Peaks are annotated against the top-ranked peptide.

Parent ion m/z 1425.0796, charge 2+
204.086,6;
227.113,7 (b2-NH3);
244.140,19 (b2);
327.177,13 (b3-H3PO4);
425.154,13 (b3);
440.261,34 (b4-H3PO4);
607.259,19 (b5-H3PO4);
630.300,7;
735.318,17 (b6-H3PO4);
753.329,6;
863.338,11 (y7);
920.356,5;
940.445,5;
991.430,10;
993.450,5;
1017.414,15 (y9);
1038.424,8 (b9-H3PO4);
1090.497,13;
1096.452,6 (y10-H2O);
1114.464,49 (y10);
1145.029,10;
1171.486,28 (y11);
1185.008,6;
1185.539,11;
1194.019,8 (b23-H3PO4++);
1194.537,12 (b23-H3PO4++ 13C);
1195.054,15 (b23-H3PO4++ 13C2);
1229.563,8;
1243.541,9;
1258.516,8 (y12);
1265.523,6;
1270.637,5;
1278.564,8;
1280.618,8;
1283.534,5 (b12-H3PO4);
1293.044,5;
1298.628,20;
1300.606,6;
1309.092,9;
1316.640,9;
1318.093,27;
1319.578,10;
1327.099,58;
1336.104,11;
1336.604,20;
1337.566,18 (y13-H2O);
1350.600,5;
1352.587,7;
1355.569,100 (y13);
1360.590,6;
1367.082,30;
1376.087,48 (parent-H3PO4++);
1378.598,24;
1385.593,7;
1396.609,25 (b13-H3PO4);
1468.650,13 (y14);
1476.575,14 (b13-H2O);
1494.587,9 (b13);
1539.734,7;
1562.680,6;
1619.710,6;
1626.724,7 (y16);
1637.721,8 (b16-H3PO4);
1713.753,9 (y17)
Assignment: SRT(+79.97)LS(+79.97)QSSESGTLPSGPPGHTMEVSC(+57.02)
Certainty: less likely, 35%
Runners-up: S(+79.97)RTLS(+79.97)QSSESGTLPSGPPGHTMEVSC(+57.02) (less likely, 25%); SRT(+79.97)LSQSS(+79.97)ESGTLPSGPPGHTMEVSC(+57.02) (less likely, 15%); SRT(+79.97)LSQS(+79.97)SESGTLPSGPPGHTMEVSC(+57.02) (less likely, 10%)
The doubt is over which residue is modified.
Protein match: Protein NDRG2 (Ndrg2, Q9QYG0)
Taxon: Mus musculus
Neutral mass: 2848.145 Da

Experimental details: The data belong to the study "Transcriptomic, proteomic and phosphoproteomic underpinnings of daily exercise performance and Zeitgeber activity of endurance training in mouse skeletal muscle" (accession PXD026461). The origin of the sample is Mus musculus.